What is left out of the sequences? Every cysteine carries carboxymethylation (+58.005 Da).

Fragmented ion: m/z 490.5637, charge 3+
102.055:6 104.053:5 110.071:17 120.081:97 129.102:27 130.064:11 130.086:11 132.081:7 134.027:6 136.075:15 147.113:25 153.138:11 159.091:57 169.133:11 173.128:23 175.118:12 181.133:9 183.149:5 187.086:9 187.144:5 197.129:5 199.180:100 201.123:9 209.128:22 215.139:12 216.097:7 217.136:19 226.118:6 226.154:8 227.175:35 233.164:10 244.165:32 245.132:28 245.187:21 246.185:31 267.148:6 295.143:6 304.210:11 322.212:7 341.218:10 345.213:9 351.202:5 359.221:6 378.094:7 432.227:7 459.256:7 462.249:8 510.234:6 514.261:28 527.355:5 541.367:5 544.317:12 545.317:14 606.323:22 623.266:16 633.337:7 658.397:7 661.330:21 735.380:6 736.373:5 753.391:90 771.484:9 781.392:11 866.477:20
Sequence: DRLEFWCTDVK
Match probability: 0.99
PTMs: only the fixed ones; Monoisotopic mass: 1468.6657 Da; Precursor error: +2.5 ppm; Explained intensity: 31%; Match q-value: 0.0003; Stretches of unproven order: D1-E4, T8-D9
Ion assignments: imm E (102.055) | imm F (120.081) | y1-18 (129.102) | y1-17 (130.086) | y1 (147.113) | imm W (159.091) | y2 (246.185) | internal CTD (378.094) | y4 (462.249) | b4 (514.261) | y5 (623.266) | a5 (633.337) | b5 (661.330)

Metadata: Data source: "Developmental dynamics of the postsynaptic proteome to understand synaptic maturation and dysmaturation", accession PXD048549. Species in the dataset: Callithrix jacchus and Mus musculus. Recorded for this sample: health: normal; time: adult; extract: postsynaptic density fraction. Protease: trypsin. Fragment spectra were generated by HCD and measured on Q Exactive HF-X.